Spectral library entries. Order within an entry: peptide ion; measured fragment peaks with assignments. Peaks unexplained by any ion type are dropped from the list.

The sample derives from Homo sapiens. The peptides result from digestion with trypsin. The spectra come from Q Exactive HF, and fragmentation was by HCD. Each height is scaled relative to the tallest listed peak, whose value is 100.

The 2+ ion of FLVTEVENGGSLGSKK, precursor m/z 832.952
120.081=48 "imm F"
129.103=25 "y1-H2O+"
130.086=5 "y1-NH3+"
147.113=7 "y1+"
183.113=10 "int VT-H2O"
201.124=13 "int VT"
231.098=17 "int TE"
233.165=71 "a2+"
261.160=100 "b2+"
275.209=5 "y2+"
312.155=10 "int VTE-H2O"
330.166=14 "int VTE"
360.228=15 "b3+"
362.239=6 "y3+"
419.262=9 "y4+"
429.234=12 "int VTEV"
443.266=9 "b4-H2O+"
461.275=8 "b4+"
572.308=10 "b5-H2O+"
590.315=7 "b5+"
619.377=6 "y6+"
676.398=7 "y7+"
702.867=6 "y14++"
733.419=24 "y8+"
847.464=30 "y9+"
958.495=11 "y10-H2O+"
959.484=9 "y10-NH3+"
976.507=45 "y10+"
1075.572=39 "y11+"
1186.603=8 "y12-H2O+"
1204.625=27 "y12+"
1288.638=6 "y13-NH3+"
1305.662=52 "y13+"
1404.731=27 "y14+"
Probability: 0.99

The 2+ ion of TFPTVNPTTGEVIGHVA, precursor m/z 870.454
120.081=41 "imm F"
171.113=26 "y2-H2O+"
221.129=81 "a2+"
249.124=37 "b2+"
326.185=15 "y3+"
412.220=82 "int PTVN"
496.285=20 "y5+"
595.356=17 "y6+"
983.517=19 "y10+"
1080.565=100 "y11+"
1194.610=32 "y12+"
1293.682=25 "y13+"
Probability: 0.99